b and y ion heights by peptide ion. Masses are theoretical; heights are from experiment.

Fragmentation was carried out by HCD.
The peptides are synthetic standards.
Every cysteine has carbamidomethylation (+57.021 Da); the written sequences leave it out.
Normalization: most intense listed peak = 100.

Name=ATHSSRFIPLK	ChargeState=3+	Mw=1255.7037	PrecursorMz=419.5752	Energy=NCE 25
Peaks
147.113;94 y(1),
173.092;47 b(2),
260.197;8 y(2),
310.151;8 b(3),
357.250;16 y(3),
394.196;13 b(7) 2+,
430.771;7 y(7) 2+,
450.738;54 b(8) 2+,
474.287;61 y(8) 2+,
499.264;37 b(9) 2+,
542.817;100 y(9) 2+,
555.806;20 b(10) 2+,
593.341;26 y(10) 2+,
900.469;13 b(8)

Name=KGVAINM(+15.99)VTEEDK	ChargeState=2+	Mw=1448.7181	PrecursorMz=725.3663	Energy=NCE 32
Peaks
147.113;53 y(1),
186.124;15 b(2),
262.140;100 y(2),
285.192;43 b(3),
356.229;62 b(4),
365.699;6 b(7) 2+,
391.182;31 y(3),
465.758;6 b(9) 2+,
469.313;67 b(5),
520.225;32 y(4),
583.356;16 b(6),
621.273;65 y(5),
661.319;51 y(12) 2+,
720.341;21 y(6),
730.392;8 b(7),
829.460;27 b(8),
867.376;16 y(7),
930.508;8 b(9),
981.419;61 y(8),
1059.550;26 b(10),
1094.503;32 y(9),
1165.541;41 y(10),
1188.593;27 b(11),
1264.609;11 y(11),
1303.620;27 b(12),
1321.630;34 y(12)

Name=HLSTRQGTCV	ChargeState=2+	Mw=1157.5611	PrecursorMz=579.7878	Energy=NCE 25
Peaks
118.086;1 y(1),
251.150;74 b(2),
278.117;5 y(2),
338.182;3 b(3),
362.198;1 b(6) 2+,
441.233;4 b(8) 2+,
511.258;3 y(9) 2+,
521.248;19 b(9) 2+,
564.245;3 y(5),
595.331;3 b(5),
720.346;1 y(6),
723.390;1 b(6),
780.411;1 b(7),
821.393;7 y(7),
881.459;3 b(8),
908.425;100 y(8),
1021.510;27 y(9)

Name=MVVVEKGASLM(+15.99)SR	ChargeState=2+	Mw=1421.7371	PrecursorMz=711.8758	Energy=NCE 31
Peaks
175.119;14 y(1),
231.116;85 b(2),
262.151;4 y(2),
330.185;90 b(3),
409.186;5 y(3),
429.253;21 b(4),
433.232;16 y(8) 2+,
497.753;12 y(9) 2+,
522.270;4 y(4),
547.287;36 y(10) 2+,
558.296;15 b(5),
596.821;59 y(11) 2+,
609.302;11 y(5),
646.356;9 y(12) 2+,
686.391;2 b(6),
737.361;100 y(7),
743.412;6 b(7),
814.449;5 b(8),
865.456;49 y(8),
994.499;53 y(9),
1093.567;27 y(10),
1192.635;14 y(11)

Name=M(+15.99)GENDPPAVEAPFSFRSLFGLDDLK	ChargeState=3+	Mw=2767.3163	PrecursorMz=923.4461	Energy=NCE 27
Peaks
147.113;2 y(1),
205.064;11 b(2),
260.197;8 y(2),
334.107;13 b(3),
375.224;3 y(3),
448.150;7 b(4),
490.251;1 y(4),
563.177;44 b(5),
660.229;2 b(6),
660.356;1 y(6),
699.375;1 y(12) 2+,
807.425;1 y(7),
821.435;7 y(14) 2+,
828.319;2 b(8),
856.954;7 y(15) 2+,
921.475;12 y(16) 2+,
927.388;2 b(9),
971.009;7 y(17) 2+,
1006.528;3 y(18) 2+,
1007.541;3 y(9),
1055.054;18 y(19) 2+,
1103.581;100 y(20) 2+,
1127.467;1 b(11),
1161.094;7 y(21) 2+,
1218.116;7 y(22) 2+,
1282.637;1 y(23) 2+,
1311.148;1 y(24) 2+,
1641.864;1 y(14),
1712.901;1 y(15)

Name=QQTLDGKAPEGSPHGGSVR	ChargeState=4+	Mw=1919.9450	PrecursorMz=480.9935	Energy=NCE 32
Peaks
175.119;8 y(1),
257.124;4 b(2),
306.664;7 y(6) 2+,
355.191;14 y(7) 2+,
360.512;51 y(11) 3+,
384.191;3 y(12) 3+,
418.241;3 y(4),
427.217;16 y(9) 2+,
445.897;14 y(14) 3+,
475.262;30 y(5),
484.239;30 y(15) 3+,
491.739;15 y(10) 2+,
521.934;11 y(16) 3+,
540.265;100 y(11) 2+,
555.617;14 y(17) 3+,
575.784;32 y(12) 2+,
598.303;3 y(18) 3+,
612.321;12 y(6),
668.342;3 y(14) 2+,
709.374;22 y(7),
725.855;7 y(15) 2+,
853.427;14 y(9),
982.470;5 y(10),
1079.523;5 y(11)

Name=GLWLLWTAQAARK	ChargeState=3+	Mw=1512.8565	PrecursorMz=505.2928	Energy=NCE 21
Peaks
171.113;14 b(2),
357.192;11 b(3),
373.219;3 y(7) 2+,
466.259;16 y(8) 2+,
470.276;5 b(4),
522.801;34 y(9) 2+,
579.343;44 y(10) 2+,
583.360;3 b(5),
672.383;100 y(11) 2+,
728.925;2 y(12) 2+

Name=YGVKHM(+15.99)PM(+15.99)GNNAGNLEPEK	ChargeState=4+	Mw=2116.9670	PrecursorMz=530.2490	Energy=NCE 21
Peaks
147.113;4 y(1),
365.193;4 y(6) 2+,
373.208;23 y(3),
421.187;10 b(11) 3+,
444.866;11 b(12) 3+,
502.251;17 y(4),
615.335;16 y(5),
631.276;100 b(11) 2+,
666.795;14 b(12) 2+,
695.306;12 b(13) 2+,
729.378;15 y(6),
752.327;20 b(14) 2+,
786.399;26 y(7)

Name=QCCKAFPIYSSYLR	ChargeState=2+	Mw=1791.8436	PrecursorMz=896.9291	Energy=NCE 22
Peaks
175.119;5 y(1),
288.203;4 y(2),
289.096;12 b(2),
449.127;7 b(3),
538.298;6 y(4),
577.222;11 b(4),
625.330;12 y(5),
648.259;18 b(5),
752.884;22 y(12) 2+,
788.394;13 y(6),
795.328;43 b(6),
832.900;19 y(13) 2+,
998.531;100 y(8),
1005.464;4 b(8),
1145.599;50 y(9),
1168.528;5 b(9),
1216.636;36 y(10),
1344.731;14 y(11),
1504.762;13 y(12)

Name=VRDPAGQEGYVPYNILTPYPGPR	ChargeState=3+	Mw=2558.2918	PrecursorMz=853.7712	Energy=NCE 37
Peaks
175.119;100 y(1),
272.172;8 y(2),
371.204;31 b(3),
426.246;22 y(4),
589.309;14 y(5),
686.362;68 y(6),
724.374;19 b(7),
787.410;62 y(7),
853.416;62 b(8),
900.494;59 y(8),
910.438;39 b(9),
1073.501;45 b(10),
1127.621;24 y(10),
1144.571;74 b(21) 2+,
1172.569;39 b(11),
1387.737;46 y(12)